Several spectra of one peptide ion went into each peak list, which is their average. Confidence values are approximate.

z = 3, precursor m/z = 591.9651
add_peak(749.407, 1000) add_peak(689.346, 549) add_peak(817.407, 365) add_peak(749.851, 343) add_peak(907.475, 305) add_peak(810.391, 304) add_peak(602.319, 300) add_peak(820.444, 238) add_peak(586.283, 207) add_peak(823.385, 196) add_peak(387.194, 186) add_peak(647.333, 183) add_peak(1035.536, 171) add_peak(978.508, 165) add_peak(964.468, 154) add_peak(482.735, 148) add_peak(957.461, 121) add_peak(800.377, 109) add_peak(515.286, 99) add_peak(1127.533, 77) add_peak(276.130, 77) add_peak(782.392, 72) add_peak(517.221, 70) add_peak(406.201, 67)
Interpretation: KFEELYFQSSKPDR (firm)
Monoisotopic mass: 1772.8733 Da
Explained intensity: 65%
Backbone bonds with an ion: 10 of 13
Residues the ladder does not order: E3-L5, P12-D13
Annotation:
689.35: y6
817.41: y7
749.85: y12(2+)
810.39: b6
602.32: y5
586.28: precursor-NH3(3+)
823.39: y13(2+)
387.19: y3
647.33: b5
964.47: y8
482.74: y8(2+)
957.46: b7
800.38: b13(2+)
515.29: y4
1127.53: y9
276.13: int(FQ)
782.39: a6
517.22: b4-NH3

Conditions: organism=Zea mays. The experiment used CID for fragmentation.